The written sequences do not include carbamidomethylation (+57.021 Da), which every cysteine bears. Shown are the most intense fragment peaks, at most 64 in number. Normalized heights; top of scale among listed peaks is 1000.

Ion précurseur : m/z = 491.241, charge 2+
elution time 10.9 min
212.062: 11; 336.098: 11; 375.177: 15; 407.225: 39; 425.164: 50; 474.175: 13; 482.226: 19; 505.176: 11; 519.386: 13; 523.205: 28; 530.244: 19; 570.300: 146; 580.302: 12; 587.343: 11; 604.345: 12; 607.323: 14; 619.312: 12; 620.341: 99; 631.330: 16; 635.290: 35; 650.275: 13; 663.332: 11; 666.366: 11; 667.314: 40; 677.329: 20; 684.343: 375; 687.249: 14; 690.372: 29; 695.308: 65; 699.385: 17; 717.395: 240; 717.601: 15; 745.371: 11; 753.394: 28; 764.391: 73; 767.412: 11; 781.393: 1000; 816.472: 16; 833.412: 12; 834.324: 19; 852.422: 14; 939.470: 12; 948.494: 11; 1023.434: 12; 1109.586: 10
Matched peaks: y(3) +M[+15.9949]IK at 407.225, y(4) +Y at 570.300, y(5) +N at 684.343, y(6) +P at 781.393, y(7) +A at 852.422, y(5)-CH4SO at 620.341, y(5)-NH3 at 667.314, y(6)-CH4SO at 717.395, precursor-H2O²⁺ at 482.226, int PNYM[+15.9949]I at 635.290
Assignment: EAPNYM[+15.9949]IK, 99%
Monoisotopic mass: 980.4637 Da; Matched intensity: 75%; Backbone bonds with an ion: 5 of 7; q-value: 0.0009

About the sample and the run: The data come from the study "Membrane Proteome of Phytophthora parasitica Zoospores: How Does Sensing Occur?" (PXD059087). Source species: Phytophthora nicotianae. Sample details: material: zoospore flagella membrane fraction; time: zoospore stage; medium: V8 liquid medium, then 2% water agar for 7 days, zoospores released in water; extract: membrane-enriched (Mem-PER), SDS-PAGE gel band in-gel tryptic digest. Digestion enzyme: trypsin. Analysis was carried out on timsTOF Pro.